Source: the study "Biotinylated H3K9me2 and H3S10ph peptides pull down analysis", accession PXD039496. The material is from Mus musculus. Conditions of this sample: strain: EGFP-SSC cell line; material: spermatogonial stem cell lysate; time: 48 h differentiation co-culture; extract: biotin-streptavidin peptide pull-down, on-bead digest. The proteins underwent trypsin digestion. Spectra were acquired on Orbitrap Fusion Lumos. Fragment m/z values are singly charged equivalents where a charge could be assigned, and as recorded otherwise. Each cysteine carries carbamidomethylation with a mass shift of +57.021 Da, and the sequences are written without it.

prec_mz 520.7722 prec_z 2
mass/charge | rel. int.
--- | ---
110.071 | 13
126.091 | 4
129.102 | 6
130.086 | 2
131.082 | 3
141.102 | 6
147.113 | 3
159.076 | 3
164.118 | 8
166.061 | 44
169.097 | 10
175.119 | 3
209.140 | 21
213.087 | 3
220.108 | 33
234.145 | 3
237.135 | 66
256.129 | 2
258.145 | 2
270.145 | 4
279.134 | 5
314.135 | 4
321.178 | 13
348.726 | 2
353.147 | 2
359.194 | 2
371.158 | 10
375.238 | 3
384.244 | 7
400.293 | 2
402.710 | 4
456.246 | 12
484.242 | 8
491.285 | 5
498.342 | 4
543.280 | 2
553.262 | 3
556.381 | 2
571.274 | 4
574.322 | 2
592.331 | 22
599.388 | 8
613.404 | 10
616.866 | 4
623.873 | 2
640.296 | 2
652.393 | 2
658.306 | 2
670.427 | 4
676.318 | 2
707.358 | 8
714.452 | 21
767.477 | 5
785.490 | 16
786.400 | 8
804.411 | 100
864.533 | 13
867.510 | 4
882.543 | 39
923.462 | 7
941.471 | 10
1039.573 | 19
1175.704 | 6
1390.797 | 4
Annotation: 110.071 is H immonium | 129.102 is y1-H2O | 130.086 is y1-NH3 | 131.082 is internal TG-CO | 147.113 is y1 | 159.076 is internal TG | 209.140 is a2 | 213.087 is internal PD | 234.145 is y2 | 237.135 is b2 | 258.145 is internal GIS | 314.135 is internal PDT | 321.178 is y3 | 359.194 is internal TGIS | 371.158 is internal PDTG | 402.710 is y8++ | 484.242 is internal PDTGI | 491.285 is y5 | 571.274 is internal PDTGIS | 574.322 is y6-H2O | 592.331 is y6 | 707.358 is y7 | 786.400 is y8-H2O | 804.411 is y8 | 923.462 is y9-H2O | 941.471 is y9
Top hit: VHPDTGISSK (0.99)
Mods: none
Monoisotopic mass: 1039.5298 Da
Precursor mass error: +0.0 ppm
Matched intensity: 51%
Cleavage: one end was not made by the enzyme